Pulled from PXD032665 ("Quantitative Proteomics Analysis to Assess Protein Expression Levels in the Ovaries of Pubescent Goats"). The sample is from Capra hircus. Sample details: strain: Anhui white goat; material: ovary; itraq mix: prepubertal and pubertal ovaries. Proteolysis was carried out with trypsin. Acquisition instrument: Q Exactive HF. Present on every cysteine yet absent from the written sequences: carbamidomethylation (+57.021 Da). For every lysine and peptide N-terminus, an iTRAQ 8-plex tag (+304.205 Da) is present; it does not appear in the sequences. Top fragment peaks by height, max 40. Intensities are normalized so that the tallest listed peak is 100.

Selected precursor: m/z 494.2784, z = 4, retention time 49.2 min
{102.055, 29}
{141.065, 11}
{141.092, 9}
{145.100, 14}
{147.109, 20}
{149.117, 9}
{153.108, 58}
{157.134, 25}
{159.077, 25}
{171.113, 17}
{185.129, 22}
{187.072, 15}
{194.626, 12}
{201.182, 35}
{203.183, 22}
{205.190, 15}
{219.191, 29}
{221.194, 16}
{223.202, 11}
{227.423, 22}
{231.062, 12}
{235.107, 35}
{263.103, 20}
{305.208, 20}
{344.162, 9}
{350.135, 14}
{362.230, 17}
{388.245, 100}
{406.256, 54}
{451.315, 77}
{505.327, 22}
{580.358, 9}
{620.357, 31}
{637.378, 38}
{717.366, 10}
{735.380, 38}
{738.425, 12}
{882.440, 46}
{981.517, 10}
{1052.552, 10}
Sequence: TVDN(deam)FVALATGEK [0.99]
Calculated mass: 1973.0931 Da
Precursor mass error: -4.3 ppm
Intensity explained: 39%
Protein: Peptidyl-prolyl cis-trans isomerase (PPIB, A0A8C2NNV8)
Taxon: Capra hircus
Precursor neutral mass: 1973.084 Da
Order not fixed by the main ion series: L8-A9
Assignments:
102.055 → imm(E)
406.256 → b1
451.315 → y1
505.327 → b2
580.358 → y2
620.357 → b3
637.378 → y3
717.366 → b4-H2O
735.380 → b4
738.425 → y4
882.440 → b5
981.517 → b6
1052.552 → b7